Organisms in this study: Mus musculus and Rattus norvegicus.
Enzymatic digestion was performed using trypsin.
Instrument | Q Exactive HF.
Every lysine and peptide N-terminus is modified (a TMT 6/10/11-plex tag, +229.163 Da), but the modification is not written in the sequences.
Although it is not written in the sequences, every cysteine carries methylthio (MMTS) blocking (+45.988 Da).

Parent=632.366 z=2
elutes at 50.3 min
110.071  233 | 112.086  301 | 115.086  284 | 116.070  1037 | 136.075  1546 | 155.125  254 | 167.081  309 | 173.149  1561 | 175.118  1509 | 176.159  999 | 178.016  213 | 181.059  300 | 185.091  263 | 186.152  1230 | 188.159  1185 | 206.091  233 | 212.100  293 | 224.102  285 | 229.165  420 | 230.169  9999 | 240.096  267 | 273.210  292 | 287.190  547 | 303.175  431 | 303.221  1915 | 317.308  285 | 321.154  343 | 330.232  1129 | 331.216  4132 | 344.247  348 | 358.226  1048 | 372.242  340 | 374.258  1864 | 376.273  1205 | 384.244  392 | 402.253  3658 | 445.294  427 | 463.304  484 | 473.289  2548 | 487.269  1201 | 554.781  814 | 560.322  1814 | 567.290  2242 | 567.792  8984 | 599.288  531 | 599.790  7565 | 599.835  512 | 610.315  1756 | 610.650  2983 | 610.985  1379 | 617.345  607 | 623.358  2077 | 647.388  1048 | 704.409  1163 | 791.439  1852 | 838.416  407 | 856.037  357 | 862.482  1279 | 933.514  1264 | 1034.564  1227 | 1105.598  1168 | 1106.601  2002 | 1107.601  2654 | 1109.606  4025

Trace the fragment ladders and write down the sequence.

Converting the precursor at m/z 632.366 (2+) to neutral mass gives 1262.717 Da.

Start at 19.018 (water plus a proton) and follow the y series from the C-terminus:
y1 376.273: +357.255 = K(+229.16)
y2 463.304: +87.031 = S
y4 647.388: +184.084 = a gap (could be P + S, in either order)
y5 704.409: +57.021 = G
y6 791.439: +87.030 = S
y7 862.482: +71.043 = A
y8 933.514: +71.032 = A
Delta (MH+ - last y): 330.21 = T with the terminal +229.16

b ladder, starting at 1.007 for a proton, read from the N-terminus:
b1 331.216: +330.209 = T with the terminal +229.16
b2 402.253: +71.037 = A
b3 473.289: +71.036 = A
b4 560.322: +87.033 = S
b5 617.345: +57.023 = G

These steps get as far as TAASG(184.084 Da)SK, leaving the gaps open.

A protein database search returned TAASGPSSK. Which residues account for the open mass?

Gap 184.084 -> PS (184.085)
The peptide's calculated mass is 1262.724 Da.

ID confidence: very strong
Interpreted peaks:
| m/z | ion |
|---|---|
| 376.273 | y1 |
| 463.304 | y2 |
| 647.388 | y4 |
| 704.409 | y5 |
| 791.439 | y6 |
| 862.482 | y7 |
| 933.514 | y8 |
| 331.216 | b1 |
| 402.253 | b2 |
| 473.289 | b3 |
| 560.322 | b4 |
| 617.345 | b5 |
| 384.244 | b2-H2O |
| 303.221 | a1 |
| 374.258 | a2 |
| 445.294 | a3 |
| 623.358 | prec-H2O++ |
| 230.169 | cleaved tag |